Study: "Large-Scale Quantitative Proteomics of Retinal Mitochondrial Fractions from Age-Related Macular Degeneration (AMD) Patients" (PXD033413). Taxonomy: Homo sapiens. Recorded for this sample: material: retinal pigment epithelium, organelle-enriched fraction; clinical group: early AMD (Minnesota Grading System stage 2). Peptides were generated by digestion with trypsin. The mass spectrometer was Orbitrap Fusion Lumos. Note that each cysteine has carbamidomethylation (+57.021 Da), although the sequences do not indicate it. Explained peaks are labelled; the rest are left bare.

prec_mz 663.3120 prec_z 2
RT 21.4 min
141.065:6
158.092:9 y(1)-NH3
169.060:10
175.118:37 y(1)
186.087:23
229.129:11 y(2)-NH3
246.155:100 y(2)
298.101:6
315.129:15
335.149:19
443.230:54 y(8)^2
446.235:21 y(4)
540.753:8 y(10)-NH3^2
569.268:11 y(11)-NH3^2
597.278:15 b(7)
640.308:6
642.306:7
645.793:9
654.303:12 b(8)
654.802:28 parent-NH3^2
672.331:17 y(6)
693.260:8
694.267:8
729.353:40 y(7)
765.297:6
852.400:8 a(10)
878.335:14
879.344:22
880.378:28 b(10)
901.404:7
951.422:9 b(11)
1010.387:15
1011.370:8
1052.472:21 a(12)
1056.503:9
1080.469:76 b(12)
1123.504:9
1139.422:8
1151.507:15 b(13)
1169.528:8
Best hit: GGGGPDRGPEAEAR [99%]
Elemental formula: C52H84N20O21
Calculated mass: 1324.6120 Da
Backbone bonds with an ion: 7 of 13
Source protein: Chloride intracellular channel protein 6 (CLIC6, Q96NY7)
Protein positions: 61-74
Protein's organism: Homo sapiens
Specificity: one end was not made by the enzyme
Order not fixed by the main ion series: G1-D6, P9-E10